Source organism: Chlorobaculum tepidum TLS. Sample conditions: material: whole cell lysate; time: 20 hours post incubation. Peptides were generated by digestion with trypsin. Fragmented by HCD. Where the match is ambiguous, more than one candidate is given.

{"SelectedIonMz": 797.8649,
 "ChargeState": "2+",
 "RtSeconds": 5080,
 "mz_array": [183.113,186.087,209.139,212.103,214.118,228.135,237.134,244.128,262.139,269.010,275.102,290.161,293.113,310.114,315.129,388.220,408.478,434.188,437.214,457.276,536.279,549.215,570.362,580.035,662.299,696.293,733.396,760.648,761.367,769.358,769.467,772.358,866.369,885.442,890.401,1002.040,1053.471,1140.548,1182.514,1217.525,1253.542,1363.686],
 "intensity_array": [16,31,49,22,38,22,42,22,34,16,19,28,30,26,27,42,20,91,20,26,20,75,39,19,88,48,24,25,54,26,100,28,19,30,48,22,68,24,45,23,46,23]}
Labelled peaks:
262.139 y2 +DK
434.188 y4 +GD
549.215 y5 +D
662.299 y6 +I
761.367 y7 +V
890.401 y8 +E
1053.471 y9 +Y
1182.514 y10 +E
1253.542 y11 +A
769.358 y14^2+ +AVN
228.135 b3 +GAV
244.128 y2-18
186.087 int(NA)
214.118 int(VN)
275.102 int(EY-18)
293.113 int(EY)
315.129 int(NAE)
Sequence: GAVNAEYEVIDGDDK (very strong)
Modifications: none
Chemical formula: C67H103N17O28
Calculated monoisotopic mass: 1593.7158 Da
Share of listed intensity explained: 51%
Cleavages seen: 11 of 14
Protein match: Chaperone protein DnaK (dnaK, Q8KEP3)
Organism: Chlorobaculum tepidum
Precursor neutral mass: 1593.715 Da
Order not fixed by the main ion series: A2-V3, G12-D13, D14-K15